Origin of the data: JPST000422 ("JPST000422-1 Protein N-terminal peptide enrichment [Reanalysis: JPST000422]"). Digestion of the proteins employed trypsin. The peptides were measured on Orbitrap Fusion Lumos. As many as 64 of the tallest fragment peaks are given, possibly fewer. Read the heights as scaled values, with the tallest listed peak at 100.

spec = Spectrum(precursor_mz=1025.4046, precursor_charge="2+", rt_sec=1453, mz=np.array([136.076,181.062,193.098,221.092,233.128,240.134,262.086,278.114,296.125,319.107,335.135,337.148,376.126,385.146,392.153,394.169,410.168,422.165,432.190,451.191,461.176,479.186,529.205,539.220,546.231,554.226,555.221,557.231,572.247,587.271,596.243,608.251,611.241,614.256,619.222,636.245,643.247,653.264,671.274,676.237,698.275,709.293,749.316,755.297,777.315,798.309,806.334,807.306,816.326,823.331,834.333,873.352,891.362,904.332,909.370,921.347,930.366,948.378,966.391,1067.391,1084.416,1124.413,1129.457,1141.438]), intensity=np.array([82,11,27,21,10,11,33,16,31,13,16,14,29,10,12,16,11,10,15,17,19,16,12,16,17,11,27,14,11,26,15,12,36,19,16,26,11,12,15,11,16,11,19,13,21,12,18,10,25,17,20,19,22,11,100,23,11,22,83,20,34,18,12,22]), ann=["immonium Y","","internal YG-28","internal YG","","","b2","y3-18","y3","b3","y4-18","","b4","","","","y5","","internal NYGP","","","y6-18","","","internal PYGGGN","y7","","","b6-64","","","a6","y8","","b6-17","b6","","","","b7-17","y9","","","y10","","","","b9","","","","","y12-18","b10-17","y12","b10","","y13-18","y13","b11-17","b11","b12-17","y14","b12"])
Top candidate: NM[+15.9949]GGPYGGGNYGPGGSGGSGGYGG, 99%
Mods: oxidation on M2; Chemical formula: C84H116N26O33S; Theoretical neutral mass: 2048.7919 Da; Mass error: +1.3 ppm; Observed mass: 2048.795 Da; Specificity: one end was not made by the enzyme; Residues whose order the peaks leave open: N1-M2, P5-Y6, P13-G14, G18-S19, Y22-G24